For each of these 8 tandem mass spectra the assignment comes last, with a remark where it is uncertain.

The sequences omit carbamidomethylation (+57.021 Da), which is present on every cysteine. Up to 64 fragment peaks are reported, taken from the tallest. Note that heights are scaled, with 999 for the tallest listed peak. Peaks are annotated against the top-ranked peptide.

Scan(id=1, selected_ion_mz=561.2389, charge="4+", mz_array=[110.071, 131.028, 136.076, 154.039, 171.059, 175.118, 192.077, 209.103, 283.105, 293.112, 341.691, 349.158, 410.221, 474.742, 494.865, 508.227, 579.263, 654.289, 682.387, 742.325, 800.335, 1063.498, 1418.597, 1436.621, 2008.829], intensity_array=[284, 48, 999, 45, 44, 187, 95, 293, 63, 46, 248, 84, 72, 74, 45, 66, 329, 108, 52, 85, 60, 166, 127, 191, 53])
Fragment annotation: nothing assigned
Putative IDs: no confident match

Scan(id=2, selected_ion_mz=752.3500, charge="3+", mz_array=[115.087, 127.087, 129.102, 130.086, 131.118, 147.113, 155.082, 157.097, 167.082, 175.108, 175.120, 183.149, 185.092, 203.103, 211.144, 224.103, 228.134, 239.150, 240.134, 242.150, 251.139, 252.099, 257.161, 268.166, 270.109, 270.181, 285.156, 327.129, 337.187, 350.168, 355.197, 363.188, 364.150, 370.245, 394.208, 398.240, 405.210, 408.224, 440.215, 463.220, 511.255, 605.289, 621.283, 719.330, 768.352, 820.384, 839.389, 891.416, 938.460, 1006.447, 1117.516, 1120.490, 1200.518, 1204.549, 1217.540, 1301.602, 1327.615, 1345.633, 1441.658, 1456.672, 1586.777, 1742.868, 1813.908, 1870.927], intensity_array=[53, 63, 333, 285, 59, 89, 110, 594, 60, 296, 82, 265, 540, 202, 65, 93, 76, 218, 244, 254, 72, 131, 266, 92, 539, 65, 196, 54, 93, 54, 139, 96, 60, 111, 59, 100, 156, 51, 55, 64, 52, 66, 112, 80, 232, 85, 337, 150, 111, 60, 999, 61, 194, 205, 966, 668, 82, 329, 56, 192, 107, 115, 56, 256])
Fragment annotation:
y1: 147.11
y3: 363.19
y1-H2O: 129.10
y1-NH3: 130.09
Putative IDs: {"SQLNNENAIDSPETHELSEK": "30%"}

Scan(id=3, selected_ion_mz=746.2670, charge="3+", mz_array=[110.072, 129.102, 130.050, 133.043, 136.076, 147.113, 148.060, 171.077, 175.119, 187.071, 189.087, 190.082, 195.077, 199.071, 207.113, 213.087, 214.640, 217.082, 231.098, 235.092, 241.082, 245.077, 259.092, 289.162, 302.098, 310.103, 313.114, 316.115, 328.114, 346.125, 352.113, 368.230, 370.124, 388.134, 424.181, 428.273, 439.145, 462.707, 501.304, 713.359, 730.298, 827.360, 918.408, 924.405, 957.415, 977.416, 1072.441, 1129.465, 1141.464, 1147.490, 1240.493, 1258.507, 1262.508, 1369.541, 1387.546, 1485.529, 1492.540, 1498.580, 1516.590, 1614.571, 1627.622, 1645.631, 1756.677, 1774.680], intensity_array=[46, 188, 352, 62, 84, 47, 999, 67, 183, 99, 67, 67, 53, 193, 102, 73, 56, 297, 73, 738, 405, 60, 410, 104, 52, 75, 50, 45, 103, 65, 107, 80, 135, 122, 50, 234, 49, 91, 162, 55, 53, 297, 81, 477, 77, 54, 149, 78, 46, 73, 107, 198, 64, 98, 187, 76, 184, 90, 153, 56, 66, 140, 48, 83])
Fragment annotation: nothing assigned
Putative IDs: no reliable match

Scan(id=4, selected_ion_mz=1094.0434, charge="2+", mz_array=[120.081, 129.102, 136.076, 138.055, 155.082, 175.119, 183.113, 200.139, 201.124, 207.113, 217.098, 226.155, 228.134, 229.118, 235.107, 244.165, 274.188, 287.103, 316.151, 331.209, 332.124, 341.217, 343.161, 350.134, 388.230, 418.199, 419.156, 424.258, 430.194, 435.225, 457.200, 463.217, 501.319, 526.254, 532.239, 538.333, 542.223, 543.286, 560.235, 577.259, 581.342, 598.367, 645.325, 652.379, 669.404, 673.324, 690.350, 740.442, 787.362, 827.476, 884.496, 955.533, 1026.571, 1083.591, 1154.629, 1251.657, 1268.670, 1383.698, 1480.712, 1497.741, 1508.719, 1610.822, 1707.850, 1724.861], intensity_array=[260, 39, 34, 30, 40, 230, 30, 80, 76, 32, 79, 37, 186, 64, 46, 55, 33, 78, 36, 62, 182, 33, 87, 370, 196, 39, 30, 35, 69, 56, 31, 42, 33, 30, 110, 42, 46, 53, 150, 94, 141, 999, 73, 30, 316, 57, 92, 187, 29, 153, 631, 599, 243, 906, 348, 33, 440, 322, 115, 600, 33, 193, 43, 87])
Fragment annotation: nothing assigned
Putative IDs: unknown

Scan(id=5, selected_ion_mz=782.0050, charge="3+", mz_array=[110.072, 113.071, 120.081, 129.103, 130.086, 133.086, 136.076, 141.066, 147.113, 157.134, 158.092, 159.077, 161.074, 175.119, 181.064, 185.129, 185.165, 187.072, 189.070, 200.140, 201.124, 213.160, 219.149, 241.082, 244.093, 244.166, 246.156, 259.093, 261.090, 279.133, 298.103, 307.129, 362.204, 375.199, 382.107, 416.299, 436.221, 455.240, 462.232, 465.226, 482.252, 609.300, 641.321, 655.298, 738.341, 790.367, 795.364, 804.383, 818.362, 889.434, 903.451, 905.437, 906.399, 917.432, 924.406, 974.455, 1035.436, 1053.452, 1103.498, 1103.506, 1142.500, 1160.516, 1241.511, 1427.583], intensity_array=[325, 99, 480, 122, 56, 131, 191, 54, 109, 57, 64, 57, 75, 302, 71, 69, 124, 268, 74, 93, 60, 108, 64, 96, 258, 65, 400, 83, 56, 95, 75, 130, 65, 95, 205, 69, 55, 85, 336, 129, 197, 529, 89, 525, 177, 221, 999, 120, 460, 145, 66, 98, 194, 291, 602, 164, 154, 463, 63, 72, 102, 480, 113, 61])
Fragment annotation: nothing assigned
Putative IDs: no confident match

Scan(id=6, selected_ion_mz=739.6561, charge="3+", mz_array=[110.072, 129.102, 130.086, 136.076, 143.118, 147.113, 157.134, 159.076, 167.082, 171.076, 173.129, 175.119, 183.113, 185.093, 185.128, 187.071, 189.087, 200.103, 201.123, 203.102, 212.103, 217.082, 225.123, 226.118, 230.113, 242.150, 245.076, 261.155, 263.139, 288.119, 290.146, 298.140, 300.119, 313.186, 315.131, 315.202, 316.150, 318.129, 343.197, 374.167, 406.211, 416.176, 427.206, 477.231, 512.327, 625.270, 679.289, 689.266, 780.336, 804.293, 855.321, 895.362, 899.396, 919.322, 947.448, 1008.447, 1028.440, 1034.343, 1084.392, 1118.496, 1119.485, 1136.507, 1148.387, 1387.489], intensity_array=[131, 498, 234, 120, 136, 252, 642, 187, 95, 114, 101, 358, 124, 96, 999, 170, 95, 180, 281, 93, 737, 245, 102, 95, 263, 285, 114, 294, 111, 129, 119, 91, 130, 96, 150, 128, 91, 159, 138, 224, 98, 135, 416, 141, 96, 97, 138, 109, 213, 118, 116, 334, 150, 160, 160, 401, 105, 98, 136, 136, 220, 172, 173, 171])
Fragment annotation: nothing assigned
Putative IDs: no confident match

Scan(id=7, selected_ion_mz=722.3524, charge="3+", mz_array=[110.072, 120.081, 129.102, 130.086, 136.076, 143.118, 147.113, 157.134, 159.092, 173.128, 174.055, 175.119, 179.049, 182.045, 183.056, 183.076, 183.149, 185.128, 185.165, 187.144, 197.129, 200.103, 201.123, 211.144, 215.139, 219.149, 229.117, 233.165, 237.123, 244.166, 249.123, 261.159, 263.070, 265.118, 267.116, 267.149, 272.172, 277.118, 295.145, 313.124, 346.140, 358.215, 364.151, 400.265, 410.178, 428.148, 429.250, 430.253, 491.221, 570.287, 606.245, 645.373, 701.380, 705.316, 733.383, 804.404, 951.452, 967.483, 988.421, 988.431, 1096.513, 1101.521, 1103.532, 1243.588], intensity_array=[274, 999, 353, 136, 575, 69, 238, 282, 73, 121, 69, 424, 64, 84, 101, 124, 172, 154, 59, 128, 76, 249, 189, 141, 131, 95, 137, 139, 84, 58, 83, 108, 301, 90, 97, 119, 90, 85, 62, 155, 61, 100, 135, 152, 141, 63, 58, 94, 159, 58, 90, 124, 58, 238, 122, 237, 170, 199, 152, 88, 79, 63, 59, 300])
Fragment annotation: nothing assigned
Putative IDs: no peptide assigned

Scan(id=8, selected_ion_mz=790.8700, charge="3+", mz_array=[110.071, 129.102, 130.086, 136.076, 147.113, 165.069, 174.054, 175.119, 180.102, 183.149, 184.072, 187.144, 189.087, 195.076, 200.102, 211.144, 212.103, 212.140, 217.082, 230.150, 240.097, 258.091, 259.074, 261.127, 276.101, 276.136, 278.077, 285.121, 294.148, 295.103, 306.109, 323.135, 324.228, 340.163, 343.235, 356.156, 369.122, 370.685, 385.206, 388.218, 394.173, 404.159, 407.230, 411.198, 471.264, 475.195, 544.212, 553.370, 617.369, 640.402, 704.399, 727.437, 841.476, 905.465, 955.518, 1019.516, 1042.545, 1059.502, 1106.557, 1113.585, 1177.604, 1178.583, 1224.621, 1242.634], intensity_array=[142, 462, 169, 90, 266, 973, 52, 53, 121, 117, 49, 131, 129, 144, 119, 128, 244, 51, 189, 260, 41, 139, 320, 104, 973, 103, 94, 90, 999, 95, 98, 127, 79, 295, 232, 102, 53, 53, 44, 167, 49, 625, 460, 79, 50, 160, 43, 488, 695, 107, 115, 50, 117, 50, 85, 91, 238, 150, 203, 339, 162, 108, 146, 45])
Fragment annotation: nothing assigned
Putative IDs: no peptide assigned

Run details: Organisms in this study: Spodoptera frugiperda and Trichoplusia ni. Enzymatic digestion was performed using trypsin. Fragment peaks have been charge-reduced to 1+ wherever their charge could be determined.